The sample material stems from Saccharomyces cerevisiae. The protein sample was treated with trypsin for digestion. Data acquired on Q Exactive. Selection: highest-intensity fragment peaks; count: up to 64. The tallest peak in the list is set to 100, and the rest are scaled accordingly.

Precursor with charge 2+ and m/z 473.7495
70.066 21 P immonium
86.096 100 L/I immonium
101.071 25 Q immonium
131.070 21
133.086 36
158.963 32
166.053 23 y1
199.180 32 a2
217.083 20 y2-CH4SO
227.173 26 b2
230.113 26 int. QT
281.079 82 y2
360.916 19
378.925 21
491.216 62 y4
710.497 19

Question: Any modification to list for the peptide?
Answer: Yes. Present: oxidation on M8.

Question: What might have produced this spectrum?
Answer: LLQTPIDM[Oxidation]
Confidence: confident, 99%
Runners-up: none close

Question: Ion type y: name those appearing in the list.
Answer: y1, y2 and y4.

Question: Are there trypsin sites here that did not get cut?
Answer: No, none.

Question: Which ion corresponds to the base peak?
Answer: Peak m/z 86.096 -> L/I immonium: the immonium ion of leucine or isoleucine.

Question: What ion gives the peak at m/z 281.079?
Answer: The peak at m/z 281.079 is y2: the last 2 residues (DM), charge 1+.